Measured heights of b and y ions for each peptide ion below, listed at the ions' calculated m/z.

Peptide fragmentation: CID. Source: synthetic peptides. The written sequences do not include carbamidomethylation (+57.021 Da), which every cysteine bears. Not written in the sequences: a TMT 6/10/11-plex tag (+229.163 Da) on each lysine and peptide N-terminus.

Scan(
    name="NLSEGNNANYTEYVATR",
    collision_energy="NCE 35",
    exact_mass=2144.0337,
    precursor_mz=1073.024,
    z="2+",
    peakList={344.213: (526, "b1"), 347.204: (189, "y3"), 446.272: (122, "y4"), 457.297: (391, "b2"), 501.748: (27, "y8(2+)"), 544.329: (594, "b3"), 609.336: (742, "y5"), 673.372: (878, "b4"), 730.393: (270, "b5"), 738.378: (257, "y6"), 839.426: (419, "y7"), 844.436: (580, "b6"), 901.421: (67, "y16(2+)"), 958.479: (500, "b7"), 1002.489: (716, "y8"), 1029.516: (985, "b8"), 1116.532: (580, "y9"), 1143.559: (486, "b9"), 1187.569: (526, "y10"), 1301.612: (621, "y11"), 1306.623: (688, "b10"), 1407.670: (283, "b11"), 1415.655: (230, "y12"), 1472.676: (959, "y13"), 1536.713: (324, "b12"), 1601.719: (688, "y14"), 1688.751: (999, "y15"), 1699.776: (310, "b13"), 1798.844: (216, "b14"), 1801.835: (310, "y16"), 1869.882: (40, "b15"), 1970.929: (270, "b16")}
)

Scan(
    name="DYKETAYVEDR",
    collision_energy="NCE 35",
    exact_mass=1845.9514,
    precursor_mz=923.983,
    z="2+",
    peakList={290.146: (40, "y2"), 345.197: (30, "b1"), 508.260: (10, "b2"), 548.308: (10, "b5(2+)"), 665.358: (80, "b7(2+)"), 681.320: (30, "y5"), 714.892: (40, "b8(2+)"), 752.357: (999, "y6"), 779.414: (20, "b9(2+)"), 836.927: (310, "b10(2+)"), 853.405: (110, "y7"), 865.518: (70, "b3"), 982.448: (50, "y8"), 994.561: (70, "b4"), 1095.609: (20, "b5"), 1166.646: (50, "b6"), 1329.709: (100, "b7"), 1339.706: (20, "y9"), 1428.777: (50, "b8"), 1502.769: (50, "y10"), 1557.820: (160, "b9"), 1672.847: (300, "b10")}
)

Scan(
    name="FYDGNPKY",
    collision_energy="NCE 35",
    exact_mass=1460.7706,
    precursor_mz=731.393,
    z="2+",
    peakList={377.239: (140, "b1"), 539.339: (30, "y2"), 540.302: (80, "b2"), 636.392: (370, "y3"), 640.856: (310, "b7(2+)"), 655.329: (999, "b3"), 712.350: (40, "b4"), 750.435: (30, "y4"), 807.456: (869, "y5"), 826.393: (260, "b5"), 922.483: (120, "y6"), 923.446: (50, "b6"), 1085.547: (170, "y7")}
)

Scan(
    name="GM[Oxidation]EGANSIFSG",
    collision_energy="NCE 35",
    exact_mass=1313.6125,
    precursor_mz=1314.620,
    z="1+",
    peakList={434.227: (49, "b2"), 563.270: (164, "b3"), 620.291: (65, "b4"), 691.328: (147, "b5"), 805.371: (295, "b6"), 892.403: (573, "b7"), 1005.487: (982, "b8"), 1152.556: (999, "b9"), 1239.588: (508, "b10")}
)

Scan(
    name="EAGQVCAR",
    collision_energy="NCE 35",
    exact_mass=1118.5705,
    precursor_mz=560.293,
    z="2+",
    peakList={175.119: (232, "y1"), 246.156: (81, "y2"), 317.160: (23, "y5(2+)"), 345.671: (116, "y6(2+)"), 359.213: (732, "b1"), 381.190: (35, "y7(2+)"), 406.187: (209, "y3"), 430.250: (279, "b2"), 487.271: (290, "b3"), 505.255: (279, "y4"), 615.330: (871, "b4"), 633.314: (81, "y5"), 690.335: (383, "y6"), 714.398: (801, "b5"), 761.372: (999, "y7"), 874.429: (523, "b6"), 945.466: (465, "b7")}
)